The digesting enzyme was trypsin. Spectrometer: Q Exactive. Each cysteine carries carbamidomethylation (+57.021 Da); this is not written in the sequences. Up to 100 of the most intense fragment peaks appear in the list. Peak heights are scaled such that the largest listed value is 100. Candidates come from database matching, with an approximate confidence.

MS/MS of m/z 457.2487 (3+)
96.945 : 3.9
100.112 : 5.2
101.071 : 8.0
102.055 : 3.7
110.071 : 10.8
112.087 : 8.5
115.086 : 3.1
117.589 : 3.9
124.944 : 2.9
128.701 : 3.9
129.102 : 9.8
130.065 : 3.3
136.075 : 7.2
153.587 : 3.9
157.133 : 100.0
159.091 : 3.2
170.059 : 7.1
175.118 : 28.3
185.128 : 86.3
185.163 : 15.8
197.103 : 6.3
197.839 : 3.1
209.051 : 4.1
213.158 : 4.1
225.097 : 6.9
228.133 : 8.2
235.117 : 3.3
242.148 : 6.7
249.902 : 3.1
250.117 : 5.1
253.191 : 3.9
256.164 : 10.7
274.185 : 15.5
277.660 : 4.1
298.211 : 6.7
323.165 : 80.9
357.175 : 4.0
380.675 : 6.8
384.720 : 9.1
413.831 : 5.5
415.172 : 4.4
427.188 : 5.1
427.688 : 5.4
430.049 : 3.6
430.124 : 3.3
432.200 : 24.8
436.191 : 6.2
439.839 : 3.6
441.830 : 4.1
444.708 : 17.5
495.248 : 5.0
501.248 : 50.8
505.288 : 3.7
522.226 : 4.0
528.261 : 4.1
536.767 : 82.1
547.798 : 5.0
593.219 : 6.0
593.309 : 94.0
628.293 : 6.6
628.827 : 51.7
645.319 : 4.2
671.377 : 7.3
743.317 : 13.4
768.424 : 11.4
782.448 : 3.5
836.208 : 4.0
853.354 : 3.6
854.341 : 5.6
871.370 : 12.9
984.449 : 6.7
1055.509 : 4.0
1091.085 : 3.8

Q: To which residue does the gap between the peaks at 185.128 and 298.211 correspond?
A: A difference of 113.083 is observed; it matches leucine or isoleucine (L/I), residue mass 113.084.

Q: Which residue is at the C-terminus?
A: Residue: arginine (R).

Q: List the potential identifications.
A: LALALQDGRPCR (high, 99%)

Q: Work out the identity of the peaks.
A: 101.071 [imm(Q)], 112.087 [imm(R-NH3)], 157.133 [a2], 175.118 [y1], 185.128 [b2], 242.148 [internal LQ], 256.164 [internal ALA], 298.211 [b3], 323.165 [y5^2+], 357.175 [internal LQD], 380.675 [y6^2+], 415.172 [y3-NH3], 432.200 [y3], 436.191 [y7-NH3^2+], 444.708 [y7^2+], 501.248 [y8^2+], 536.767 [y9^2+], 593.309 [y10^2+], 628.293 [y5-NH3], 628.827 [y11^2+], 645.319 [y5], 743.317 [y6-NH3], 1055.509 [y9-NH3]

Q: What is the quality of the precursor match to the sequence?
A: Error -3.9 ppm vs. calculated m/z 457.2505.

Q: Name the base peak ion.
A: The ion a2 accounts for m/z 157.133: the first 2 residues (LA), charge 1+, minus CO.

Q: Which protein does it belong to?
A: histidine kinase (NITMOv2_0173, A0A0K2G6N9), residues 94 to 105.

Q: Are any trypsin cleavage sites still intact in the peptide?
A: None.